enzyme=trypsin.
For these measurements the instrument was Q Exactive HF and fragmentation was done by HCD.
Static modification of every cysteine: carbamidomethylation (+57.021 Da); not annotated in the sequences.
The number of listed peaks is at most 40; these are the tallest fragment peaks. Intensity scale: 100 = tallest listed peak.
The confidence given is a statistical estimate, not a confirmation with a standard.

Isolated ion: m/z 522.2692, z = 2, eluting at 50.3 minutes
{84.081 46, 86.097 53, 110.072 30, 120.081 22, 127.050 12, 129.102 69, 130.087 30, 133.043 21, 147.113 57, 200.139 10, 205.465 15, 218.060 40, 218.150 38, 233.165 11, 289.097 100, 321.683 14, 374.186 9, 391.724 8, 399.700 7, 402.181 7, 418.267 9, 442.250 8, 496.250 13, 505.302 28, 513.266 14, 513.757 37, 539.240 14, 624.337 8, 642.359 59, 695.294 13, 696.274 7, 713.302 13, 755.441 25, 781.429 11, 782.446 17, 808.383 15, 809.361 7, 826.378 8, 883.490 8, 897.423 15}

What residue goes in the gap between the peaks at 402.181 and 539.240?
Measured gap 137.059 versus residue mass 137.059: a match to histidine (H).

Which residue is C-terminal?
Lysine, written K.

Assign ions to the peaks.
b3: 289.097
y1-H2O: 129.102
y6: 642.359
y1: 147.113
imm. L/I: 86.097
imm. K-NH3: 84.081
b2: 218.060
y2: 218.150
prec-NH3²⁺: 513.757
imm. H: 110.072
y1-NH3: 130.087
y5: 505.302
y7: 755.441
a1: 133.043
b9: 897.423
b8-H2O: 808.383
b5: 539.240
prec-H2O²⁺: 513.266
y6²⁺: 321.683
b7: 713.302
b7-H2O: 695.294
y2-H2O: 200.139
y4: 418.267
a4: 374.186
y9²⁺: 442.250
b4: 402.181

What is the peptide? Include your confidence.
- CGAIHSSIAK | 99%

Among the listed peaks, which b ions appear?
b2, b3, b4, b5, b7 and b9.